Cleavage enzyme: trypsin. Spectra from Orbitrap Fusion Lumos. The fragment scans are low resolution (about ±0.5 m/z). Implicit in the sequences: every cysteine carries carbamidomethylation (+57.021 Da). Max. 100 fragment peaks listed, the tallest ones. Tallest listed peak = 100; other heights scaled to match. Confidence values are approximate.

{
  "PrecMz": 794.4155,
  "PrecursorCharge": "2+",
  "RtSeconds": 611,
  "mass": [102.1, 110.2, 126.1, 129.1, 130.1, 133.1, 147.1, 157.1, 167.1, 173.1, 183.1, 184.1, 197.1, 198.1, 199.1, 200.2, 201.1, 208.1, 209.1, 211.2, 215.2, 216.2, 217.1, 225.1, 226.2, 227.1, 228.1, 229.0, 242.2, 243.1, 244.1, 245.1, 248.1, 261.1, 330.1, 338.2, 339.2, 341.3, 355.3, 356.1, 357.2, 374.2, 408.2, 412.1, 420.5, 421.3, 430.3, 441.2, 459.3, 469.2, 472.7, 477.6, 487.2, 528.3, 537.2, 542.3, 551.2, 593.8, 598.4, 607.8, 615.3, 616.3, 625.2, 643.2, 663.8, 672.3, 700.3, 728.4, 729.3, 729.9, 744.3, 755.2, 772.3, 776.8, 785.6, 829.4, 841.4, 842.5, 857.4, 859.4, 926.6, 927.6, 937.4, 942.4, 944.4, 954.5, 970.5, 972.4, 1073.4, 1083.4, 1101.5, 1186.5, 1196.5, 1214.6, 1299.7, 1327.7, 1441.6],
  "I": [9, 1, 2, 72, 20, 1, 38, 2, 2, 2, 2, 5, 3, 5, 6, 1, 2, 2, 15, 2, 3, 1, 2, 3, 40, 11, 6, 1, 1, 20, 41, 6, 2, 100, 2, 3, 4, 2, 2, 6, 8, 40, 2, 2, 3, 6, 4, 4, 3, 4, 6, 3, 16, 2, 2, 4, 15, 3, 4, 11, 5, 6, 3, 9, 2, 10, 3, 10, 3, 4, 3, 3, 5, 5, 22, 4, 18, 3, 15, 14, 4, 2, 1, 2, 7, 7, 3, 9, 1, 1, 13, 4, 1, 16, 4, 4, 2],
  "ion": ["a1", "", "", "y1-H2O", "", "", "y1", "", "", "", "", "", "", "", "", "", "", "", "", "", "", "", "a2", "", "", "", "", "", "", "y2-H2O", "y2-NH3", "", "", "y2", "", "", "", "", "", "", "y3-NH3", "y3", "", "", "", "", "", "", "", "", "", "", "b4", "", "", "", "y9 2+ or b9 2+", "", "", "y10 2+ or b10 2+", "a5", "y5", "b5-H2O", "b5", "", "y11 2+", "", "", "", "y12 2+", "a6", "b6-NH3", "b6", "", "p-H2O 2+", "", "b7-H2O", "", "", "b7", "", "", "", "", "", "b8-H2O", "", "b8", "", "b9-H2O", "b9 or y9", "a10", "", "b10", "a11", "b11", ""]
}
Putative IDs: {"EDELRESIEIINK": "firm, 99%"}
Modified residues: none
Elemental formula: C67H114N18O26
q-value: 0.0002
Order not fixed by the main ion series: E3-L4, E9-I10